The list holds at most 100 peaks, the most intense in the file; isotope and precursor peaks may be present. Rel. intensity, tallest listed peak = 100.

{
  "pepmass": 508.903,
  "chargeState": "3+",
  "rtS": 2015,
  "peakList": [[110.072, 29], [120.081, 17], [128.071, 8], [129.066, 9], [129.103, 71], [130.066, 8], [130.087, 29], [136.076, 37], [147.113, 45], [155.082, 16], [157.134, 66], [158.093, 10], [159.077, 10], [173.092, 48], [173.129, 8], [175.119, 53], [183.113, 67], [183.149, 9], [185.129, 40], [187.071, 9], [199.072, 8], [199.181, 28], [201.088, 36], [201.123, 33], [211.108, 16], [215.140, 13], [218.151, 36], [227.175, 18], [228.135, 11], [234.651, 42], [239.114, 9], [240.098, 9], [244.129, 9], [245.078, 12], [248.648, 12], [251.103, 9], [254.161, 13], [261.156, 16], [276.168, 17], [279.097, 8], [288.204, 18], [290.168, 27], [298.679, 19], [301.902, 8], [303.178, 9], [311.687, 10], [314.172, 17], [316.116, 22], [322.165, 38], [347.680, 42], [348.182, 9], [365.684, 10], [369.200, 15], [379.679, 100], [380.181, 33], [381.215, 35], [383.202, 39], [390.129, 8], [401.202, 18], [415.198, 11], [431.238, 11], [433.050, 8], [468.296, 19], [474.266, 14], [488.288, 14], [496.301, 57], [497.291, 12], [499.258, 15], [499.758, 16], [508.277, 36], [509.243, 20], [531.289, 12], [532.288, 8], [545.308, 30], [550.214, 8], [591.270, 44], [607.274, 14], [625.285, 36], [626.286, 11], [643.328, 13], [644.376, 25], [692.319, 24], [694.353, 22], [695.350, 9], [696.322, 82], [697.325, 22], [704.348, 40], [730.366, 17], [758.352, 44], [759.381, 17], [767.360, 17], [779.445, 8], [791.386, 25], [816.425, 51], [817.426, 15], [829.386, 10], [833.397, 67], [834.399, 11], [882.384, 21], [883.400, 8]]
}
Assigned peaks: y1 at 147.113 | y2 at 218.151 | y3 at 381.215 | y5 at 625.285 | y6 at 696.322 | y7 at 767.360 | y8 at 882.384 | b2 at 254.161 | b3 at 383.202 | b4++ at 248.648 | b5 at 643.328 | b5++ at 322.165 | b6 at 758.352 | b6++ at 379.679 | b7 at 829.386 | b7++ at 415.198 | y1-H2O at 129.103 | y1-NH3 at 130.087 | y2-NH3 at 201.123 | y5-H2O at 607.274 | b6-CH4SO at 694.353 | b8-NH3 at 883.400 | int AED at 316.116 | immonium Y at 136.076 | b6++ iso1 at 380.181 | y5 iso1 at 626.286 | b6-CH4SO iso1 at 695.350 | y6 iso1 at 697.325
Top hit: PREIM[Oxidation]DAAEDYAK
Match confidence: 99%
Molecular formula: C64H101N17O24S
Calculated mass: 1523.6926 Da
Intensity explained: 36%
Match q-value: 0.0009
Protein match: Aspartate--tRNA ligase, cytoplasmic (DARS1, P14868)
Organism: Homo sapiens
Neutral mass: 1523.687 Da
Stretches of unproven order: P1-R2, E9-D10

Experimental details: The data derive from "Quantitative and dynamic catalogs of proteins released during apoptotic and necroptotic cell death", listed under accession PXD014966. Sample source (organism): Homo sapiens. Sample details: time: 7 h; method: label-free. Digestion: trypsin. MS/MS fragmentation: HCD.